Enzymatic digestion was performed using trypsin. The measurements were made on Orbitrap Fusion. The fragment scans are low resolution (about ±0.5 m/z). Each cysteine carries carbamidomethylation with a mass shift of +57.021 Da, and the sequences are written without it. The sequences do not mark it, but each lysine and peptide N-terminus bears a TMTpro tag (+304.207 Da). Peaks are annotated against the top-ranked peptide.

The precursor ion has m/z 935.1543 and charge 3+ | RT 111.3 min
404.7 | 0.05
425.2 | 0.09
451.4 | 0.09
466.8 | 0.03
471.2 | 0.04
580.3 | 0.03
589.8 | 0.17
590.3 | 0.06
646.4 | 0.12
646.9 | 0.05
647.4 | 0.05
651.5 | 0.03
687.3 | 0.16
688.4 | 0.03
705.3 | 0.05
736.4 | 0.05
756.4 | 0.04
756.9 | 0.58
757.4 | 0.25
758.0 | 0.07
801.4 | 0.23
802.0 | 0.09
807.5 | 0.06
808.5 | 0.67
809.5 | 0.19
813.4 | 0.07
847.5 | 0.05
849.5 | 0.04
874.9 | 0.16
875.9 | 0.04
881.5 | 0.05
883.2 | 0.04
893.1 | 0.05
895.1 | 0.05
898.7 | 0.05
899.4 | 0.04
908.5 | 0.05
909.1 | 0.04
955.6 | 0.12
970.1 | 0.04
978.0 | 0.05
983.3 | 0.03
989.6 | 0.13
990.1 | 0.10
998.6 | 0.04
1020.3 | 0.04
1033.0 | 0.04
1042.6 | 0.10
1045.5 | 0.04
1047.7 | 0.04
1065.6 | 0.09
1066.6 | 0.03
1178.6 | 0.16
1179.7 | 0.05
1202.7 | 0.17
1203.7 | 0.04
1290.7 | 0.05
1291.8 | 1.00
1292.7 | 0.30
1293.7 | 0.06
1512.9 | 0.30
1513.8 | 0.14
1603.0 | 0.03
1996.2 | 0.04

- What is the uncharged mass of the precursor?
  Applying (m/z − 1.00728) × 3 yields 2802.441 Da.

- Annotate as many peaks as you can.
  y1+ 451.4, y2+ 580.3, y4+ 808.5, y4++ 404.7, y5+ 955.6, y6+ 1042.6, y7+ 1202.7, y8++ 651.5, y10+ 1512.9, y10++ 756.9, y11++ 813.4, y14++ 978.0, b4+ 736.4, b5+ 849.5, b5++ 425.2, b7+ 1065.6, b8+ 1178.6, b8++ 589.8, b9+ 1291.8, b9++ 646.4, b12++ 801.4, b13++ 881.5, b15++ 998.6, b15-H2O++ 989.6, y4+ M+1 809.5, b7+ M+1 1066.6, b8+ M+1 1179.7, y7+ M+1 1203.7, b9+ M+1 1292.7, y10+ M+1 1513.8

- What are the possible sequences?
  SQDTITDLLPNVCSFPMEK - secure, 99%